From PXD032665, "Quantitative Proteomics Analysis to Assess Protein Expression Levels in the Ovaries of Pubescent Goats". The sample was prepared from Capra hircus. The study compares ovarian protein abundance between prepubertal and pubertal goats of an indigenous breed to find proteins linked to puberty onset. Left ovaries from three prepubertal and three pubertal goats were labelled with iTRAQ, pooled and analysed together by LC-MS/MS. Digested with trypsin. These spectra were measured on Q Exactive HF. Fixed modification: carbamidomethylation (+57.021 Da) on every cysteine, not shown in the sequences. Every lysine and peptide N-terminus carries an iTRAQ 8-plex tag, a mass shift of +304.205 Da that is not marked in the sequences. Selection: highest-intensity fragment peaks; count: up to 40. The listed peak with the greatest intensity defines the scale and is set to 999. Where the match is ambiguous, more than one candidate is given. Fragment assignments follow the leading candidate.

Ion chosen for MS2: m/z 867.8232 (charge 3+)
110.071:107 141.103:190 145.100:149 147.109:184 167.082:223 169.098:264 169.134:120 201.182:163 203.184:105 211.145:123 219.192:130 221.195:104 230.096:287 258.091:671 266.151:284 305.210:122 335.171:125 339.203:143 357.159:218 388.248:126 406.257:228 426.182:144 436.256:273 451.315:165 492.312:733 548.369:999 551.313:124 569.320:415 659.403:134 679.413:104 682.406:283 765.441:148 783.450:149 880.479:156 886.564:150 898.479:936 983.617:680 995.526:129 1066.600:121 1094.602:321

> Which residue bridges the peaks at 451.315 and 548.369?
Subtraction gives 97.054, which matches the residue mass of proline (P) (97.053).

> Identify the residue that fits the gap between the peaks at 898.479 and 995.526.
Here the gap is 97.047, a match for proline (P) with its residue mass of 97.053.

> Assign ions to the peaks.
ion	m/z
y1 +K	451.315
y2 +P	548.369
y5 +PLQ	886.564
y6 +P	983.617
y6++	492.312
b1 +T	406.257
b2 +Y	569.320
b3 +I	682.406
b4 +T	783.450
b5 +D	898.479
b6 +P	995.526
b7 +V	1094.602
y3-NH3	659.403
b2-H2O	551.313
b4-H2O	765.441
b5-H2O	880.479
a7	1066.600
int. PA-CO	141.103
int. PA	169.098
int. PL	211.145
int. PC-CO	230.096
int. PC	258.091
int. PAP	266.151
int. PLQ	339.203
int. PCV	357.159
int. PAPC	426.182
int. PPLQ	436.256
intact tag	305.210

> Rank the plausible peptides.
{"TYITDPVPAPCVPPLQPK": "high"}

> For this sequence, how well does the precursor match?
m/z (calc) = 867.8239; error = -0.8 ppm.